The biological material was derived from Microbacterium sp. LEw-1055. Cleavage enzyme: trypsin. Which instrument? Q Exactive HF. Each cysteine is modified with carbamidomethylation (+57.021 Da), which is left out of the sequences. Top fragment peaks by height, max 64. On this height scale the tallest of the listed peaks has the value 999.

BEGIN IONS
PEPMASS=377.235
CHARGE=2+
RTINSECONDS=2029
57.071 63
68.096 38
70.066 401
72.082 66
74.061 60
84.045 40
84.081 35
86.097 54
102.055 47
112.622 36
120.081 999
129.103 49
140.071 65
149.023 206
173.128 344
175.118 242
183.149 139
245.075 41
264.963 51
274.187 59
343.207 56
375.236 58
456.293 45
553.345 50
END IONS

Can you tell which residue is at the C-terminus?
R, arginine.

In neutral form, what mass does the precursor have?
Computed: 752.455 Da. Method: (m/z − 1.00728) × 2.

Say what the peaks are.
70.066 imm(P) | 72.082 imm(V) | 74.061 a1 | 86.097 imm(L/I) | 173.128 a2 | 175.118 y1 | 343.207 y3 | 456.293 y4 | 553.345 y5

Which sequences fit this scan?
1. TVPLAPR, near certain

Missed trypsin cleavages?
No, none.

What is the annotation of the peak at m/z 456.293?
The annotation at m/z 456.293 is y4, which stands for the last 4 residues (LAPR), charge 1+.

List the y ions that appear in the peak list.
y1, y3, y4 and y5.